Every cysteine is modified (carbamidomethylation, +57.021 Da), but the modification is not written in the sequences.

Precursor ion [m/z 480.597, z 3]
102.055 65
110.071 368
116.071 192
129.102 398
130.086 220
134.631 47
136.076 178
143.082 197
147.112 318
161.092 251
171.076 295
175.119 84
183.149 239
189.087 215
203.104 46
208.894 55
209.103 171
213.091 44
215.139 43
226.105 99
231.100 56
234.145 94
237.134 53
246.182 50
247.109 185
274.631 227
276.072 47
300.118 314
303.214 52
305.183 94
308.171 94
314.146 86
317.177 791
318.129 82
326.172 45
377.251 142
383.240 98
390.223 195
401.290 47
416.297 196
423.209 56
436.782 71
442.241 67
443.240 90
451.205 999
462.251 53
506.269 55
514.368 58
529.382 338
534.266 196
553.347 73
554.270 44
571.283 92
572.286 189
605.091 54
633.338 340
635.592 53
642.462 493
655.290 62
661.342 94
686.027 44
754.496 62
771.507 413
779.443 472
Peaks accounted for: y1 (147.112), y2 (246.182), y3 (383.240), y5 (553.347), y7 (779.443), y7++ (390.223), b2 (314.146), b3 (451.205), b3++ (226.105), b4++ (274.631), b5 (661.342), y1-H2O (129.102), y1-NH3 (130.086), a3 (423.209), internal-VAH (308.171), internal-PEV (326.172), internal-PEVAH (534.266), internal-PEVAHV (633.338), imm(E) (102.055), imm(H) (110.071)
Proposed peptides:
1. (ac)-RDHPLPEVAHVK	leaning, 80%
Observed mass: 1438.769 Da

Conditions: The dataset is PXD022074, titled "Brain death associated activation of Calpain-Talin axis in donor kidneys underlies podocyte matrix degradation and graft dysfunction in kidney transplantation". The sample was taken from Homo sapiens. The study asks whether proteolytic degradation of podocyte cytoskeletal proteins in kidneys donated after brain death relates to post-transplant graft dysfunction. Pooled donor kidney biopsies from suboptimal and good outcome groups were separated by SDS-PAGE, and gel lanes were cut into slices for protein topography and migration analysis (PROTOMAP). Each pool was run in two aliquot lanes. Conditions of this sample: run type: fraction series; material: kidney cortex biopsy, pooled; fraction: gel slice 22. Digest: trypsin. These spectra were measured on Q Exactive HF.